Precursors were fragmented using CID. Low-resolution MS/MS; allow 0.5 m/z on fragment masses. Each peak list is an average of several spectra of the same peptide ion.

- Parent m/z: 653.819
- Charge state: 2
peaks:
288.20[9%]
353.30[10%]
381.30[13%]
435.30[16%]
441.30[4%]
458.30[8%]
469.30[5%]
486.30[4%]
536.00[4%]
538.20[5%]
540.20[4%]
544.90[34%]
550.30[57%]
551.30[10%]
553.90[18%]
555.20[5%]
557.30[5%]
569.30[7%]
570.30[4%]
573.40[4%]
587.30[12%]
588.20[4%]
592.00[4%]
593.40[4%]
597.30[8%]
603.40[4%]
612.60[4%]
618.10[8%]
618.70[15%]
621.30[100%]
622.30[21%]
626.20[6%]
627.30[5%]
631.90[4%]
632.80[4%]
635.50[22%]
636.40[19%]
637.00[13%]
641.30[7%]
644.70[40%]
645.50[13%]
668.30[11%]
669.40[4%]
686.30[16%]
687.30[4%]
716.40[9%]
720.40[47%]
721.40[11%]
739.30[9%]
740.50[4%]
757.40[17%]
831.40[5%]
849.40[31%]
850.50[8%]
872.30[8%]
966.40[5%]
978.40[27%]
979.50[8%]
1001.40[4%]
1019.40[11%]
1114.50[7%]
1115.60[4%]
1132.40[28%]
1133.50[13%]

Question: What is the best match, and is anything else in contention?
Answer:
1. LSQEEVADM(ox)IR - high

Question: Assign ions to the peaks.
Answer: 621.30 is y5, 550.30 is y4, 720.40 is y6, 644.70 is p-H2O 2+, 544.90 is y9-H2O 2+, 849.40 is y7, 1132.40 is b10, 978.40 is y8, 622.30 is y5 iso1, 553.90 is y9 2+, 757.40 is b7, 435.30 is y3, 686.30 is b6, 1133.50 is b10 iso1, 587.30 is b5, 721.40 is y6 iso1, 668.30 is b6-H2O, 1019.40 is b9, 551.30 is y4 iso1, 739.30 is b7-H2O, 288.20 is y2, 872.30 is b8, 979.50 is y8 iso1, 458.30 is b4, 850.50 is y7 iso1, 597.30 is y10 2+, 569.30 is b5-H2O, 1114.50 is b10-H2O, 831.40 is y7-H2O, 1001.40 is b9-H2O, 441.30 is b4-NH3, 687.30 is b6 iso1, 588.20 is b5 iso1